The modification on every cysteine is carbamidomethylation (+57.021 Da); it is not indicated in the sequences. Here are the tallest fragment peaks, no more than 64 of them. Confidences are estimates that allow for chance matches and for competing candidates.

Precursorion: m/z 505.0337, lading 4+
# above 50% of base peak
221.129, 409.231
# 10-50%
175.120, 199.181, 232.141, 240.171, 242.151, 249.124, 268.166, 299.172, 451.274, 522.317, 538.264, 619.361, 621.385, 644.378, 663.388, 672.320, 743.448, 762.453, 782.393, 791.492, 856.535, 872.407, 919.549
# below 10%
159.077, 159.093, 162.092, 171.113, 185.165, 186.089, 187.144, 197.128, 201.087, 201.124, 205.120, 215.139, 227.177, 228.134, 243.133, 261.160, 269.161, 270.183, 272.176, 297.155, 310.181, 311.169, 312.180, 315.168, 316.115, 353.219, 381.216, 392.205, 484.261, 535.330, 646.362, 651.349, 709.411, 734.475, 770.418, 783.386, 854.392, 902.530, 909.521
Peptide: IGGTVEDAELIQGLVIPHR (prob. 0.99)
Calculated mass: 2016.1004 Da
Mass error: +2.6 ppm
Matched intensity: 44%
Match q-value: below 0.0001
Protein match: T-complex protein 1 subunit delta (692795, Q2F6C4)
Protein positions: 210-228
Organism: Bombyx mori
Residues whose order the peaks leave open: I1-G2, T4-D7, A8-E9
Explained peaks:
ion	m/z
y3	409.23
y7	791.49
y1	175.12
y4	522.32
y5	621.39
y8	919.55
int. IQG	299.17
b7	672.32
b9	872.41
y3^2	205.12
y3-NH3	392.21
int. GGTV	315.17
b2	171.11
y6	734.48
b3	228.13
int. EDA	316.12
y2	312.18
b4-H2O	311.17
b9-H2O	854.39
y8-NH3	902.53
int. GLV	270.18

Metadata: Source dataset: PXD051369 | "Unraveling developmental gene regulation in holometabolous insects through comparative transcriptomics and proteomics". The sample under study is from Bombyx mori. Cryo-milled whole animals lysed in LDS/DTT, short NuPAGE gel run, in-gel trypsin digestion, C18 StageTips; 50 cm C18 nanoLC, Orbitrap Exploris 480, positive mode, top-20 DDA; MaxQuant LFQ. The sample: material: whole animal; time: pupa, day 3 post-pupation; stage: pupa. Digestion enzyme: trypsin. MS instrument: Orbitrap Exploris 480 | fragmentation: HCD.